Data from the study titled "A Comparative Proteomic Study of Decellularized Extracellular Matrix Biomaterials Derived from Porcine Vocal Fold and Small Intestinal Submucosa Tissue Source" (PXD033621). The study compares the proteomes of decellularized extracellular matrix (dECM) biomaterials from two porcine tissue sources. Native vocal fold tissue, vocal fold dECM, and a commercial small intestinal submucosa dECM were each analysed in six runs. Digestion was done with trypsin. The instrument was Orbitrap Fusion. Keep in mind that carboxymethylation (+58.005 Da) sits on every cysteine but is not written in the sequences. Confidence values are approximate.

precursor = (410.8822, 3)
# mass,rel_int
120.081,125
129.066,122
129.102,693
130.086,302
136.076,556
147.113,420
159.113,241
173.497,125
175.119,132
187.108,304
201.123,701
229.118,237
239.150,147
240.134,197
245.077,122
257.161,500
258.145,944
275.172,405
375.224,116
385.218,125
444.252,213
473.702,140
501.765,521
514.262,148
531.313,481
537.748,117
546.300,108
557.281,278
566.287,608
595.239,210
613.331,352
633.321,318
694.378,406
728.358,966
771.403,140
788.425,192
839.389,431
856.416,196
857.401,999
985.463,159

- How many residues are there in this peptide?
  10 amino acid residues.

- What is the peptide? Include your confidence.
    VEDVERLDQK: confident

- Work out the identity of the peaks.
  y1-H2O (129.102) | y1-NH3 (130.086) | y1 (147.113) | a2 (201.123) | b2 (229.118) | internal ED (245.077) | y2-H2O (257.161) | y2-NH3 (258.145) | y2 (275.172) | internal VER (385.218) | y7^2 (444.252) | y8^2 (501.765) | internal ERLD (514.262) | y9-H2O^2 (557.281) | y9^2 (566.287) | b6 (728.358) | y6-NH3 (771.403) | y6 (788.425)